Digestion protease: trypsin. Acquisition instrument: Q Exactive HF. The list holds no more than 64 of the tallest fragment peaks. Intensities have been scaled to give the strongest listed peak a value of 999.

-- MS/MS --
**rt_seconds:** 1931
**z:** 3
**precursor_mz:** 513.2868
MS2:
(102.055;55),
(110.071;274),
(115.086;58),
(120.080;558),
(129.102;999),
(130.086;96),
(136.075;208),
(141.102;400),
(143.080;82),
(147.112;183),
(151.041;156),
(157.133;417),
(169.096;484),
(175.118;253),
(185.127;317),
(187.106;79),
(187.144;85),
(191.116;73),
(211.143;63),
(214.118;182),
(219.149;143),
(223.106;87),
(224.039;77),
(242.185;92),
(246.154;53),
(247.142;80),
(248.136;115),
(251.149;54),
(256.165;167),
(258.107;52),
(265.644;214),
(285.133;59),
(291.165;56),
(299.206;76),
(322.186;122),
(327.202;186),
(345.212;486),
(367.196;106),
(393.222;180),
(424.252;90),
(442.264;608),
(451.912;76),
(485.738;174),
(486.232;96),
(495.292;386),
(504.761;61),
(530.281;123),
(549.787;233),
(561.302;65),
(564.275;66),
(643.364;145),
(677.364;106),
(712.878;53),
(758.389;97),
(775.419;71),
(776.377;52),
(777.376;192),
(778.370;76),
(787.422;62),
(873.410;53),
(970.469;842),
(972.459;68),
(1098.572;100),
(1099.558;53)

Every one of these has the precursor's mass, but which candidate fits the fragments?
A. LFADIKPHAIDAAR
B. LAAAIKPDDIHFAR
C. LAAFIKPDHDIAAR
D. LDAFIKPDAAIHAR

Option B. In terms of matched b and y ions, the counts are 3 for A, 18 for B, 6 for C and 3 for D.

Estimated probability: 99%
Fragment matches: y1 (175.118), y2 (246.154), y3 (393.222), y4 (530.281), y4^2+ (265.644), y5 (643.364), y5^2+ (322.186), y6 (758.389), y7 (873.410), y8 (970.469), y8^2+ (485.738), y9 (1098.572), y9^2+ (549.787), y12^2+ (677.364), y12^3+ (451.912), y13^2+ (712.878), b2 (185.127), b3 (256.165), b4 (327.202), a2 (157.133), a4 (299.206), AA-28 internal (115.086), AA internal (143.080), AAA internal (214.118), IK internal (242.185), IH internal (251.149), HF internal (285.133), H immonium (110.071), F immonium (120.080)